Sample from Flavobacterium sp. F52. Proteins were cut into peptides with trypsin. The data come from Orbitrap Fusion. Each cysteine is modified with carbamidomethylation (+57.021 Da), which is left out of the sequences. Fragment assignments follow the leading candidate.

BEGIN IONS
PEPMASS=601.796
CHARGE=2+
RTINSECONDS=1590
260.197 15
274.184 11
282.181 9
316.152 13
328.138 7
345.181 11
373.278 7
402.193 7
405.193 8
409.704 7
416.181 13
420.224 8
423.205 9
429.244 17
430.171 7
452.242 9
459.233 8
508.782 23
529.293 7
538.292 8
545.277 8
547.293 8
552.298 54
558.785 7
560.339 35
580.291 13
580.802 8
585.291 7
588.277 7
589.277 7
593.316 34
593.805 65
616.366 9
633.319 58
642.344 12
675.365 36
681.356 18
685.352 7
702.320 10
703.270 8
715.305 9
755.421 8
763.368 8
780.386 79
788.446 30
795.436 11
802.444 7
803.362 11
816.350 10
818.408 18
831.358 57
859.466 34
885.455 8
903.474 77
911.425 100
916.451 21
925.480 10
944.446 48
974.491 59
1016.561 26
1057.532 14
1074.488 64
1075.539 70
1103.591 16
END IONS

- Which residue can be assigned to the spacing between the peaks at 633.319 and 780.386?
  Taking the difference yields 147.067, in agreement with phenylalanine (F), residue mass 147.068.

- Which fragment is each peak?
  633.32 (y5) | 780.39 (y6 +F) | 911.43 (y7 +M) | 1074.49 (y8 +Y) | 423.21 (b3 +KYM) | 405.19 (b3-H2O)

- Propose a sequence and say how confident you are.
  1) KYMFSLEER, probability 0.99
Likely also present: KTDGWNEILK (2+), giving 260.20 (y2) | 373.28 (y3) | 588.28 (b5) | 616.37 (y5) | 702.32 (b6) | 802.44 (y6) | 831.36 (b7) | 859.47 (y7) | 944.45 (b8) | 974.49 (y8) | 1057.53 (b9) | 1075.54 (y9)